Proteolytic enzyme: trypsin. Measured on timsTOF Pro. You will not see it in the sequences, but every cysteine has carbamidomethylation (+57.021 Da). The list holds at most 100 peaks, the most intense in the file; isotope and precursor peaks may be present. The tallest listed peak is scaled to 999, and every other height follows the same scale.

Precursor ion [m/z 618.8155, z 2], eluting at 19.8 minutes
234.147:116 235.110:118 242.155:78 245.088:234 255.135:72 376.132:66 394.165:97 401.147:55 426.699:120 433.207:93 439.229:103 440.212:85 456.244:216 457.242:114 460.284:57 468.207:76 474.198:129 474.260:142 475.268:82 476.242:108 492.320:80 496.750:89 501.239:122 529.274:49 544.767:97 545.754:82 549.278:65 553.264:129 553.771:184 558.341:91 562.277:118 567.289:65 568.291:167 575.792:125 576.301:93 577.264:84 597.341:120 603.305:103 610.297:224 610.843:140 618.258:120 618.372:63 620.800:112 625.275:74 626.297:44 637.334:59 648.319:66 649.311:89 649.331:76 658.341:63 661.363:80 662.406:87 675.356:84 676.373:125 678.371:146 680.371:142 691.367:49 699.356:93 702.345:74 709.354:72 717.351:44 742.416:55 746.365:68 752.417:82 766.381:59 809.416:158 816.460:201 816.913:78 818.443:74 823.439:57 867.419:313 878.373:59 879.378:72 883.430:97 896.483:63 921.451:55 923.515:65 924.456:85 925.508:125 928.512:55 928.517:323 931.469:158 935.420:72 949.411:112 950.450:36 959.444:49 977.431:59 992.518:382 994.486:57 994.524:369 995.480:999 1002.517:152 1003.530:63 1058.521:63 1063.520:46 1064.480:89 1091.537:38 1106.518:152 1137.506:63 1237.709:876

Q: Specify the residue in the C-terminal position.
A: Arginine [R].

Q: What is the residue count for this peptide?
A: 11 residues long.

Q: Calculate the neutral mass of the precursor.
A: The value is 1235.616 Da, the product of (m/z − 1.00728) and 2.

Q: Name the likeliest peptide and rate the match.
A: LQGATYEEVAR - 99%

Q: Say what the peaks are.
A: y4+ (474.260) | y5+ (603.305) | y6+ (766.381) | y7+ (867.419) | y9+ (995.480) | y10++ (562.277) | b2+ (242.155) | y10-NH3+ (1106.518) | y10-H2O++ (553.264) | precursor-NH3++ (610.297) | y4+ isotope (475.268)

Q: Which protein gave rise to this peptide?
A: Imidazolonepropionase (hutI, Q579E7), residues 90 to 100.

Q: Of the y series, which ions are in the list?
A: y4, y5, y6, y7, y9 and y10.